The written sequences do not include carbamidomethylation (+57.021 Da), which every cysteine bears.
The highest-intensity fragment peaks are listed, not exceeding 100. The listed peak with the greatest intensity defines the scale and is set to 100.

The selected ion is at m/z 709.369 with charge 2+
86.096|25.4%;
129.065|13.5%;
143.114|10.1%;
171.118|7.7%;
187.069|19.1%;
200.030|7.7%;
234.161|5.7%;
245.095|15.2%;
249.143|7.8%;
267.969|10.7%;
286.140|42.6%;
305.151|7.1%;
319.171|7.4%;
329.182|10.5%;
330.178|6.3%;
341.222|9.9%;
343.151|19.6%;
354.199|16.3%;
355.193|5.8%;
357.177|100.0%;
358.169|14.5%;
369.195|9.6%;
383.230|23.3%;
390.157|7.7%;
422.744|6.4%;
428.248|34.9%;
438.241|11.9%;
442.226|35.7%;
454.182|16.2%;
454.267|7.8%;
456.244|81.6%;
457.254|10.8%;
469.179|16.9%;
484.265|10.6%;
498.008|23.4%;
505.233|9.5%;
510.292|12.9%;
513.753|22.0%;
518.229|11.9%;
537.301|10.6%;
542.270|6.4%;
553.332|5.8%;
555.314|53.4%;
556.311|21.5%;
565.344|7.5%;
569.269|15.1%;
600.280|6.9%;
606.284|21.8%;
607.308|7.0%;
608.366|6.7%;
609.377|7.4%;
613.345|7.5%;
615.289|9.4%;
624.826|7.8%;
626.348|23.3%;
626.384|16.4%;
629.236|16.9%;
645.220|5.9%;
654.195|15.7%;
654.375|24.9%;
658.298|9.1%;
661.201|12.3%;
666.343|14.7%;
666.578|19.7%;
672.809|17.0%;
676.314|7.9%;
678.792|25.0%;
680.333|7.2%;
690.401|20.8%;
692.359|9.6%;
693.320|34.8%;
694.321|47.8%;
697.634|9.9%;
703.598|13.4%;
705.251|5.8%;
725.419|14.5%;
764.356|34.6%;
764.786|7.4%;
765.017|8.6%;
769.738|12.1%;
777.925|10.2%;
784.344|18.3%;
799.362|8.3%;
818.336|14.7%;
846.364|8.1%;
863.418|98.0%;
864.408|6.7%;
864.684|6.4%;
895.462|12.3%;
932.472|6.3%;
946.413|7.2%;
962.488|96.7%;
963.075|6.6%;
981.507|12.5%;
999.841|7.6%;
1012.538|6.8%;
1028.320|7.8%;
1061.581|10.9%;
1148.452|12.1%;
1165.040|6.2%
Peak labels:
86.096: imm L/I
286.140: b3
319.171: y3
329.182: a4
357.177: b4
428.248: a5
438.241: b5-H2O
456.244: b5
505.233: y5
537.301: b6-H2O
555.314: b6
606.284: y6
626.384: a7
654.375: b7
693.320: y7
725.419: b8
764.356: y8
863.418: y9
962.488: y10
Peptide: GLDAVVVASTDASGR (99%)
PTMs: none; Elemental formula: C58H100N18O23; Calculated monoisotopic mass: 1416.7209 Da; Matched intensity: 43%; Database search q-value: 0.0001; From protein: Crp/Fnr family transcriptional regulator (HFX_0784, I3R2P7); Neutral mass: 1416.723 Da; Residues the ladder does not order: G1-D3, D11-A12, S13-R15

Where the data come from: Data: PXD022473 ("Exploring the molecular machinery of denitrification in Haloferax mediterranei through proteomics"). Source organism: Haloferax mediterranei ATCC 33500. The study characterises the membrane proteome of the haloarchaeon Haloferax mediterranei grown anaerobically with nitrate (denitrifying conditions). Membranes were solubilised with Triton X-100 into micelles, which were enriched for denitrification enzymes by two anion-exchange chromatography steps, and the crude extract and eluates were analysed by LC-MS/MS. The sample: strain: R-4 (ATCC 33500); material: membrane fraction (detergent micelles); genotype: wild type; treatment: anaerobic with 50 mM nitrate (denitrifying); time: 6 days anaerobic incubation; medium: 20% salt water with 0.5% yeast extract; extract: Triton X-100 solubilised membrane proteins; method: reversed-phase peptide LC, positive ESI QTOF, Auto MS/MS. Protease: trypsin. How were the ions fragmented? By CID.